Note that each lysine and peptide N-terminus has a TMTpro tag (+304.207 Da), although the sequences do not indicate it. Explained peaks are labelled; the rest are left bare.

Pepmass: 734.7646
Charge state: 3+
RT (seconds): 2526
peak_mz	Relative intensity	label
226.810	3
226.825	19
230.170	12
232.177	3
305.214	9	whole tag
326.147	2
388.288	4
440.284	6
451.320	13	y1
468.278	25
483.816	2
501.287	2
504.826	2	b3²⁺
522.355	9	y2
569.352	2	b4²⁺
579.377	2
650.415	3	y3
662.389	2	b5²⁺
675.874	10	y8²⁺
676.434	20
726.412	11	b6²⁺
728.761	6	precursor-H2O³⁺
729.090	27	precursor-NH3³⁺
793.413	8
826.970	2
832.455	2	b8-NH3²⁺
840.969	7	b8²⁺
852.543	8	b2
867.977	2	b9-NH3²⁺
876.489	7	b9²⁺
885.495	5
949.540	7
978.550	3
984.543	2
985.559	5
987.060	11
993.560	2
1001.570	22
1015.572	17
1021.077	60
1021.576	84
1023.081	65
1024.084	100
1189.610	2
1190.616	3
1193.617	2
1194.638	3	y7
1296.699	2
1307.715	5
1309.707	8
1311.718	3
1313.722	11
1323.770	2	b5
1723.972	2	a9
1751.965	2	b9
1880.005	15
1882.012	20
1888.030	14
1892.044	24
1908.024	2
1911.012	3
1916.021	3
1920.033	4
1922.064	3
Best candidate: KDREWQTQAK, 0.99
Error: -0.8 ppm; Explained intensity: 17%; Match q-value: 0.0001; From protein: Uncharacterized protein (Bd2587, Q6MK27); Taxon: Bdellovibrio bacteriovorus; Order not fixed by the main ion series: K1-D2
Likely co-fragmented peptide: YPNNPGAK, charge 2, m/z 734.92; its peaks: 579.377 y3 | 676.434 y4 | 793.413 b4 | 1001.570 y7

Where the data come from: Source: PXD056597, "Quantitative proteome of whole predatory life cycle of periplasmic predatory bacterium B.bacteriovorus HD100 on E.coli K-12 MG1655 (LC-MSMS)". This sample is of Bdellovibrio bacteriovorus HD100 origin. Cell pellets boiled in SDS/DTT, SP3 cleanup, trypsin digestion, TMTpro 18-plex labelling with pooled reference, high-pH reversed-phase prefractionation into 9 pools, nano-LC C18 DDA on Orbitrap with HCD. Sample conditions: strain: HD100 and K-12 MG1655; material: cell pellet; genotype: wild type; medium: Ca/HEPES buffer. Proteins were subjected to digestion with trypsin. Recorded on Orbitrap Fusion Lumos.